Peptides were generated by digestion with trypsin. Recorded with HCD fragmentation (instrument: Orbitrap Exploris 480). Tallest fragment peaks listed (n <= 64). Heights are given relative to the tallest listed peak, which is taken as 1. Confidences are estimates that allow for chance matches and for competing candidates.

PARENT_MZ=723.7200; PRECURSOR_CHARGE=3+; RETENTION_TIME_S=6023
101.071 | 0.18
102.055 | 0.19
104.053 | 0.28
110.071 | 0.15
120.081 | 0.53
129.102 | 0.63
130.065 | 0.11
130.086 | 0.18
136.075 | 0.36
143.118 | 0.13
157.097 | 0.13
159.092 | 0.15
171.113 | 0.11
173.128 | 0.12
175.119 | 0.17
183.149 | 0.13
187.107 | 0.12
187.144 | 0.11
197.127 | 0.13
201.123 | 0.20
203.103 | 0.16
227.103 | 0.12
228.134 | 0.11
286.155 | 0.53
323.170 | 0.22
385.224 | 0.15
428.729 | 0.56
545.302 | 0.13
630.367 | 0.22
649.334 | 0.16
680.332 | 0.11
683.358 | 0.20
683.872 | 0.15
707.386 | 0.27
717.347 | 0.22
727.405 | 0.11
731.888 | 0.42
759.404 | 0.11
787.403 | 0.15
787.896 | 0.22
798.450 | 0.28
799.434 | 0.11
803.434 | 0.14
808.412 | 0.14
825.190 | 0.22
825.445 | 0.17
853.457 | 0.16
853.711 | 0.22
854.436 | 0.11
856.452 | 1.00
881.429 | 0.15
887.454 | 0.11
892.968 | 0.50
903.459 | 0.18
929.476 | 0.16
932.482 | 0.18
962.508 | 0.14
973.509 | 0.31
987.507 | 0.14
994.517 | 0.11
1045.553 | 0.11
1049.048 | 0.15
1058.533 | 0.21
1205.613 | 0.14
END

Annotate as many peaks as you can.
  856.452 y8
  428.729 y8 2+
  286.155 b2
  892.968 y17 2+
  731.888 y14 2+
  104.053 immonium M
  707.386 b6
  323.170 int. PPQ
  1058.533 y10
  683.358 y13 2+
  102.055 immonium E
  101.071 immonium Q
  175.119 y1
  159.092 immonium W
  787.403 b7-NH3
  385.224 b3
  759.404 y7

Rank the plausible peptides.
VWVPPQPPPIAMPEAAEAIR
Chance of being right: 99%
Not ruled out: n/a

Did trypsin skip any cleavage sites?
None present.

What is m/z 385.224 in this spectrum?
mz=385.224; ion=b3; description=the first 3 residues (VWV), charge 1+

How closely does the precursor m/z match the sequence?
Theoretical m/z = 723.7224, thus error = -3.3 ppm.